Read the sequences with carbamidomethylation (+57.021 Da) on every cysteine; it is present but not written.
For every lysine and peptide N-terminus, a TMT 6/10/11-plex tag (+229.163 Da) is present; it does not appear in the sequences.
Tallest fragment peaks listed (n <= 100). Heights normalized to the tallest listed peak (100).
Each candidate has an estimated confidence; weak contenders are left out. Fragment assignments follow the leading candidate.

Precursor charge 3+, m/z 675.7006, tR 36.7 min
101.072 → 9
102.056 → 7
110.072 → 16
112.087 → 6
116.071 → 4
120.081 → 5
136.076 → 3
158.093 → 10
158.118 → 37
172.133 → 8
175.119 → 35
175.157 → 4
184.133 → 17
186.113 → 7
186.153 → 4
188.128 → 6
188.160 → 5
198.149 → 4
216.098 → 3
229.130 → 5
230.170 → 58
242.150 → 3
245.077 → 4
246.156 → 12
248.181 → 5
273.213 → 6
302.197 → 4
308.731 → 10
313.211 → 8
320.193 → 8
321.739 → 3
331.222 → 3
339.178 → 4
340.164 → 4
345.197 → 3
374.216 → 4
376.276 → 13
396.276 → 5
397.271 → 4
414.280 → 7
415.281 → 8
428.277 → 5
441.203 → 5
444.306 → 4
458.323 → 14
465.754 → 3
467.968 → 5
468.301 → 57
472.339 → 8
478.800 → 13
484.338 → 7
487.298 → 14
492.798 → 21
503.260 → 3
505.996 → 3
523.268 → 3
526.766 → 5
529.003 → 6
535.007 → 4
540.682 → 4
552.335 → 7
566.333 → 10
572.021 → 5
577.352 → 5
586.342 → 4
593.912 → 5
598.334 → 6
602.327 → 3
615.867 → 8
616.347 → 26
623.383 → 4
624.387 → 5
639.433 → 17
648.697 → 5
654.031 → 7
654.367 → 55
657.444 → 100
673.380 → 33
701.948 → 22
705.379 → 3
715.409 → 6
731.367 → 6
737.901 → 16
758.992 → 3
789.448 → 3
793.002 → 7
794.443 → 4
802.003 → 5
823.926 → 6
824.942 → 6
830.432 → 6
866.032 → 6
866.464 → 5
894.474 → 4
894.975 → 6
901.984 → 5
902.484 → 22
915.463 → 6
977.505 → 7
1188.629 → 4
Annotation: 175.12 (y1), 246.16 (y2), 374.22 (y3), 487.30 (y4), 616.35 (y5), 731.37 (y6), 830.43 (y7), 977.51 (y8), 824.94 (y12²⁺), 598.33 (b6²⁺), 705.38 (b8²⁺), 158.09 (y1-NH3), 229.13 (y2-NH3), 654.37 (prec-CH4SO³⁺), 101.07 (imm. Q), 102.06 (imm. E), 112.09 (imm. R-NH3), 120.08 (imm. F), 230.17 (whole tag)
Suggested sequence: M(+15.99)KGQEFVDEIQAR (confidence 0.90)
Matched intensity: 27% | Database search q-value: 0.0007 | Protein match: Baculoviral IAP repeat-containing protein 2 (Birc2, Q62210) | Protein positions: 332-344 | Species: Mus musculus | Order not shown by the fragments: K2-E5

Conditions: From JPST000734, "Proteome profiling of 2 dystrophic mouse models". Organism: Mus musculus. Conditions of this sample: strain: C57BL/6 background; material: tibialis anterior muscle; health: mixed: healthy and Duchenne muscular dystrophy models; time: 16 weeks of age; multiplexed genotypes: wild type, mdx, mdx52 (3 mice each); fraction: IEF fraction 63. Cleavage enzyme: trypsin. Acquired on Q Exactive with HCD.